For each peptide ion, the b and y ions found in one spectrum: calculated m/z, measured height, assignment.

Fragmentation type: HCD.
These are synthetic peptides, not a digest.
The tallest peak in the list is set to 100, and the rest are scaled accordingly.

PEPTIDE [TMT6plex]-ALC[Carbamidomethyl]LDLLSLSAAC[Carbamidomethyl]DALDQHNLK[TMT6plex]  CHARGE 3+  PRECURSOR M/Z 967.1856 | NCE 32
<peaks>
m/z=301.207 RelativeIntensity=19 id=b1
m/z=370.734 RelativeIntensity=37 id=y4²⁺
m/z=376.276 RelativeIntensity=100 id=y1
m/z=414.291 RelativeIntensity=12 id=b2
m/z=434.764 RelativeIntensity=15 id=y5²⁺
m/z=489.360 RelativeIntensity=39 id=y2
m/z=492.277 RelativeIntensity=23 id=y6²⁺
m/z=548.819 RelativeIntensity=20 id=y7²⁺
m/z=574.322 RelativeIntensity=14 id=b3
m/z=584.338 RelativeIntensity=52 id=y8²⁺
m/z=603.403 RelativeIntensity=78 id=y3
m/z=641.851 RelativeIntensity=10 id=y9²⁺
m/z=687.406 RelativeIntensity=15 id=b4
m/z=721.867 RelativeIntensity=22 id=y10²⁺
m/z=740.462 RelativeIntensity=62 id=y4
m/z=757.385 RelativeIntensity=33 id=y11²⁺
m/z=792.904 RelativeIntensity=18 id=y12²⁺
m/z=802.433 RelativeIntensity=92 id=b5
m/z=836.420 RelativeIntensity=15 id=y13²⁺
m/z=868.520 RelativeIntensity=37 id=y5
m/z=892.962 RelativeIntensity=13 id=y14²⁺
m/z=915.517 RelativeIntensity=79 id=b6
m/z=936.478 RelativeIntensity=18 id=y15²⁺
m/z=983.547 RelativeIntensity=54 id=y6
m/z=1028.601 RelativeIntensity=71 id=b7
m/z=1049.562 RelativeIntensity=14 id=y17²⁺
m/z=1096.631 RelativeIntensity=22 id=y7
m/z=1115.633 RelativeIntensity=42 id=b8
m/z=1167.668 RelativeIntensity=25 id=y8
m/z=1206.099 RelativeIntensity=9 id=b20²⁺
m/z=1228.717 RelativeIntensity=15 id=b9
m/z=1262.641 RelativeIntensity=13 id=b21²⁺
m/z=1282.695 RelativeIntensity=24 id=y9
m/z=1315.749 RelativeIntensity=18 id=b10
m/z=1442.726 RelativeIntensity=25 id=y10
m/z=1457.823 RelativeIntensity=16 id=b12
m/z=1513.763 RelativeIntensity=19 id=y11
m/z=1584.800 RelativeIntensity=11 id=y12
m/z=1671.832 RelativeIntensity=11 id=y13
</peaks>

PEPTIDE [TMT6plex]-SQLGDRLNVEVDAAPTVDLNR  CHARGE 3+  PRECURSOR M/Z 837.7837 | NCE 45
<peaks>
m/z=175.119 RelativeIntensity=81 id=y1
m/z=289.162 RelativeIntensity=12 id=y2
m/z=317.202 RelativeIntensity=24 id=b1
m/z=402.246 RelativeIntensity=100 id=y3
m/z=443.751 RelativeIntensity=10 id=b6²⁺
m/z=445.261 RelativeIntensity=40 id=b2
m/z=517.273 RelativeIntensity=13 id=y4
m/z=557.314 RelativeIntensity=17 id=b8²⁺
m/z=558.345 RelativeIntensity=26 id=b3
m/z=606.849 RelativeIntensity=9 id=b9²⁺
m/z=615.366 RelativeIntensity=15 id=b4
m/z=616.341 RelativeIntensity=10 id=y5
m/z=671.370 RelativeIntensity=29 id=b10²⁺
m/z=717.389 RelativeIntensity=8 id=y6
m/z=720.904 RelativeIntensity=6 id=b11²⁺
m/z=730.393 RelativeIntensity=40 id=b5
m/z=778.418 RelativeIntensity=98 id=b12²⁺
m/z=813.428 RelativeIntensity=4 id=y15²⁺
m/z=813.936 RelativeIntensity=20 id=b13²⁺
m/z=814.442 RelativeIntensity=42 id=y7
m/z=849.455 RelativeIntensity=11 id=b14²⁺
m/z=885.479 RelativeIntensity=9 id=y8
m/z=886.494 RelativeIntensity=6 id=b6
m/z=956.516 RelativeIntensity=38 id=y9
m/z=1055.552 RelativeIntensity=2 id=b18²⁺
m/z=1071.543 RelativeIntensity=11 id=y10
m/z=1170.611 RelativeIntensity=9 id=y11
m/z=1299.654 RelativeIntensity=7 id=y12
m/z=1398.722 RelativeIntensity=11 id=y13
m/z=1512.765 RelativeIntensity=3 id=y14
m/z=1555.828 RelativeIntensity=7 id=b12
</peaks>

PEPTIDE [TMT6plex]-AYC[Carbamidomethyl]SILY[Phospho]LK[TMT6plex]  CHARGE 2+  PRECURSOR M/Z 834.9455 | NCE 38
<peaks>
m/z=301.207 RelativeIntensity=100 id=b1
m/z=376.276 RelativeIntensity=92 id=y1
m/z=464.271 RelativeIntensity=48 id=b2
m/z=489.360 RelativeIntensity=40 id=y2
m/z=624.301 RelativeIntensity=32 id=b3
m/z=711.333 RelativeIntensity=45 id=b4
m/z=732.389 RelativeIntensity=29 id=y3
m/z=824.417 RelativeIntensity=45 id=b5
m/z=845.474 RelativeIntensity=29 id=y4
m/z=937.501 RelativeIntensity=33 id=b6
m/z=958.558 RelativeIntensity=9 id=y5
m/z=1045.590 RelativeIntensity=9 id=y6
m/z=1180.531 RelativeIntensity=13 id=b7
m/z=1205.620 RelativeIntensity=4 id=y7
m/z=1293.615 RelativeIntensity=5 id=b8
m/z=1368.684 RelativeIntensity=5 id=y8
</peaks>

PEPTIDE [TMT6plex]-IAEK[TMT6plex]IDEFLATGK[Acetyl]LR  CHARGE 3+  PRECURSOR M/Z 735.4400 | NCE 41
<peaks>
m/z=175.119 RelativeIntensity=62 id=y1
m/z=343.254 RelativeIntensity=59 id=b1
m/z=414.291 RelativeIntensity=34 id=b2
m/z=450.800 RelativeIntensity=39 id=b4²⁺
m/z=515.330 RelativeIntensity=28 id=y4
m/z=543.334 RelativeIntensity=26 id=b3
m/z=564.855 RelativeIntensity=100 id=b6²⁺
m/z=616.378 RelativeIntensity=26 id=y5
m/z=629.376 RelativeIntensity=51 id=b7²⁺
m/z=687.415 RelativeIntensity=33 id=y6
m/z=702.911 RelativeIntensity=69 id=b8²⁺
m/z=759.453 RelativeIntensity=50 id=b9²⁺
m/z=794.971 RelativeIntensity=31 id=b10²⁺
m/z=800.499 RelativeIntensity=26 id=y7
m/z=831.493 RelativeIntensity=26 id=y12²⁺
m/z=845.495 RelativeIntensity=10 id=b11²⁺
m/z=896.014 RelativeIntensity=14 id=y13²⁺
m/z=931.533 RelativeIntensity=28 id=y14²⁺
m/z=947.567 RelativeIntensity=28 id=y8
m/z=1015.601 RelativeIntensity=15 id=b14²⁺
m/z=1076.610 RelativeIntensity=61 id=y9
m/z=1191.637 RelativeIntensity=24 id=y10
m/z=1304.721 RelativeIntensity=18 id=y11
</peaks>

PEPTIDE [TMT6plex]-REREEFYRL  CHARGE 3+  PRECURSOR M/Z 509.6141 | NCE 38
<peaks>
m/z=132.102 RelativeIntensity=26 id=y1
m/z=193.639 RelativeIntensity=12 id=b1²⁺
m/z=258.161 RelativeIntensity=12 id=b2²⁺
m/z=288.203 RelativeIntensity=14 id=y2
m/z=299.671 RelativeIntensity=2 id=y4²⁺
m/z=336.211 RelativeIntensity=100 id=b3²⁺
m/z=386.271 RelativeIntensity=30 id=b1
m/z=400.732 RelativeIntensity=30 id=b4²⁺
m/z=451.266 RelativeIntensity=60 id=y3
m/z=465.254 RelativeIntensity=74 id=b5²⁺
m/z=506.764 RelativeIntensity=53 id=y7²⁺
m/z=515.314 RelativeIntensity=23 id=b2
m/z=538.788 RelativeIntensity=28 id=b6²⁺
m/z=571.285 RelativeIntensity=21 id=y8²⁺
m/z=598.335 RelativeIntensity=60 id=y4
m/z=620.320 RelativeIntensity=86 id=b7²⁺
m/z=727.377 RelativeIntensity=26 id=y5
m/z=856.420 RelativeIntensity=26 id=y6
</peaks>